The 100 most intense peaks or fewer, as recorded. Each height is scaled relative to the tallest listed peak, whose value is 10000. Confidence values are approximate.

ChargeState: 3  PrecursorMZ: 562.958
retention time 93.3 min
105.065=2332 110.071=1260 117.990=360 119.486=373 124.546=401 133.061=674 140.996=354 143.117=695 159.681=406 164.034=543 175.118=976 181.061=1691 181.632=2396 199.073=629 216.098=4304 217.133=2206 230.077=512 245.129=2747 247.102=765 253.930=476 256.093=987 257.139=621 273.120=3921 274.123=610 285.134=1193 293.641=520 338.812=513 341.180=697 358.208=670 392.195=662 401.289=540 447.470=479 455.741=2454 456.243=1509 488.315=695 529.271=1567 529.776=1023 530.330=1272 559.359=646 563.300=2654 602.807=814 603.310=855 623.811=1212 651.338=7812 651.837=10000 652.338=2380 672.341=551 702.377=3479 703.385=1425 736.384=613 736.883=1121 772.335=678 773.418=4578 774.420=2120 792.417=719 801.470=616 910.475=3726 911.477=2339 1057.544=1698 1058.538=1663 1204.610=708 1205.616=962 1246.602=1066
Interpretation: SQGIPFFHAGDEILR
Assignment confidence: secure, 99%
Alternative assignments: -
Modified residues: none
Molecular formula: C77H115N21O22
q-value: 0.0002
Measured neutral mass: 1685.852 Da
Peptide ends: one end was not made by the enzyme
Residues whose order the peaks leave open: S1-Q2, G10-D11
Fragment matches: 110.071 = immonium H, 175.118 = y1, 199.073 = b2-NH3, 216.098 = b2, 217.133 = PF-CO internal, 245.129 = PF internal, 256.093 = b3-NH3, 257.139 = FH-CO internal, 273.120 = b3, 274.123 = b3 13C, 285.134 = FH internal, 392.195 = PFF internal, 401.289 = y3, 455.741 = y8++, 456.243 = y8++ 13C, 529.271 = y9++, 529.776 = y9++ 13C, 530.330 = y4, 602.807 = y10++, 603.310 = y10++ 13C, 651.338 = y11++, 651.837 = y11++ 13C, 652.338 = y11++ 13C2, 702.377 = y6, 703.385 = y6 13C, 736.384 = y13++, 773.418 = y7, 774.420 = y7 13C, 910.475 = y8, 911.477 = y8 13C, 1057.544 = y9, 1058.538 = y9 13C, 1204.610 = y10, 1205.616 = y10 13C

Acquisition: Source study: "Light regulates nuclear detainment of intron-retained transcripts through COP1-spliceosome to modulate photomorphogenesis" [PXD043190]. Sample source (organism): Arabidopsis thaliana. Sample conditions: genotype: DCS2 overexpression (YFP tag); treatment: immunoprecipitation bait DCS2 (YFP tag). Digestion of the proteins employed trypsin. The measurements used Orbitrap Fusion as the mass spectrometer and HCD for fragmentation.